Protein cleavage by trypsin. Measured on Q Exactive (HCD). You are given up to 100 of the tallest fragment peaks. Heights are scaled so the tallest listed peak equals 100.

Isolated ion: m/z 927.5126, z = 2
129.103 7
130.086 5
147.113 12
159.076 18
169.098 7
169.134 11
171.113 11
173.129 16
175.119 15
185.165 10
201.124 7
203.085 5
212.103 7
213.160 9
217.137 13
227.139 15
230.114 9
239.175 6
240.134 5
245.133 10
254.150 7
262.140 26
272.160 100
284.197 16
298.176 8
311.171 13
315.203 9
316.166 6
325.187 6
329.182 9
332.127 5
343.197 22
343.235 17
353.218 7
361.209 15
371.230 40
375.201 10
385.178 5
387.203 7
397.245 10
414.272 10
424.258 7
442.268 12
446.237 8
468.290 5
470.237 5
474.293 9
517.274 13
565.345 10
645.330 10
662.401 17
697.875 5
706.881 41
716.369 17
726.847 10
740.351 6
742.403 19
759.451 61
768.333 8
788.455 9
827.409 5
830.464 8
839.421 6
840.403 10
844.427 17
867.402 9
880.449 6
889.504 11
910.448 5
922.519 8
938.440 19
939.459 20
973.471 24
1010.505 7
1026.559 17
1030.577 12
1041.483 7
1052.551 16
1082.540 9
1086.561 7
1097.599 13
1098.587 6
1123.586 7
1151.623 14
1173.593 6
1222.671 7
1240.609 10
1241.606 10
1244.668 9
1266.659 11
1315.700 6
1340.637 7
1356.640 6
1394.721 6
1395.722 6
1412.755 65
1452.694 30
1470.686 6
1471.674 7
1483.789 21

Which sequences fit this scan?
{"SALVAPAFAHTSQVLVDK": 0.99}

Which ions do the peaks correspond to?
147.113 y1
262.140 y2
361.209 y3
474.293 y4
788.455 y7
889.504 y8
1026.559 y9
1097.599 y10
1244.668 y11
1315.700 y12
1412.755 y13
706.881 y13++
1483.789 y14
742.403 y14++
159.076 b2
272.160 b3
371.230 b4
442.268 b5
129.103 y1-H2O
130.086 y1-NH3
343.197 y3-H2O
1395.722 y13-NH3
697.875 y13-H2O++
254.150 b3-H2O
353.218 b4-H2O
424.258 b5-H2O
343.235 a4
414.272 a5
240.134 APA internal
284.197 ALV internal
316.166 PAF internal
387.203 APAF internal

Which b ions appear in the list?
b2, b3, b4 and b5.

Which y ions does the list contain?
y1, y2, y3, y4, y7, y8, y9, y10, y11, y12, y13 and y14.